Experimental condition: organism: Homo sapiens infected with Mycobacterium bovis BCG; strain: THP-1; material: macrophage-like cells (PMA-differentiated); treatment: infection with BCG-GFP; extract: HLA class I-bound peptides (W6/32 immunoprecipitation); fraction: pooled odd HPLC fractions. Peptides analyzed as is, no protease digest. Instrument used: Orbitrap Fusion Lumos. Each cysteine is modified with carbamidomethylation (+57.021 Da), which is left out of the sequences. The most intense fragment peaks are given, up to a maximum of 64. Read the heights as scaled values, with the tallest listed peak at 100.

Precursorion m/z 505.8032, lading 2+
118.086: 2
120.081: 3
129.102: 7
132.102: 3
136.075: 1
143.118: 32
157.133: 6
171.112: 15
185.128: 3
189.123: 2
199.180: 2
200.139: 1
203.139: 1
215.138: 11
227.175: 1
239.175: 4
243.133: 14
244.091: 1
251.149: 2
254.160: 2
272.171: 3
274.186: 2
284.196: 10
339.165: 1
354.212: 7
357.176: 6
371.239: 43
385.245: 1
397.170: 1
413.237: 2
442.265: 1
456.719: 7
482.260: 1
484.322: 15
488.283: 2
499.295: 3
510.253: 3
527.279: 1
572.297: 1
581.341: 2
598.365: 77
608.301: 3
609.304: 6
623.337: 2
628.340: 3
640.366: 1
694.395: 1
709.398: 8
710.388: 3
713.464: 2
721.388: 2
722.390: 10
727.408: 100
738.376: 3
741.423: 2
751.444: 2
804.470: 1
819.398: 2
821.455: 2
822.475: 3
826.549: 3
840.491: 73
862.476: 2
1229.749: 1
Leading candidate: GLLENIPRV (0.99)
PTMs: none
Molecular formula: C45H79N13O13
Calculated mass: 1009.5920 Da
Error: -0.2 ppm
Explained intensity: 81%
Bond coverage: 7 of 8
Source protein: Trifunctional purine biosynthetic protein adenosine-3 (GART, P22102)
Position in protein: 685-693
Observed mass: 1009.592 Da
Peak assignments: {"118.09": "y1", "143.12": "a2", "171.11": "b2", "199.18": "internal LL-CO", "215.14": "internal LE-CO", "227.18": "internal LL", "243.13": "internal LE", "244.09": "internal EN", "254.16": "internal PR", "274.19": "y2", "284.20": "b3", "339.17": "internal LEN-H2O", "354.21": "y3-NH3", "357.18": "internal LEN", "371.24": "y3", "385.25": "a4", "413.24": "b4", "484.32": "y4", "510.25": "b5-NH3", "527.28": "b5", "581.34": "y5-NH3", "598.37": "y5", "623.34": "b6-NH3", "640.37": "b6", "709.40": "y6-H2O", "727.41": "y6", "822.48": "y7-H2O", "840.49": "y7"}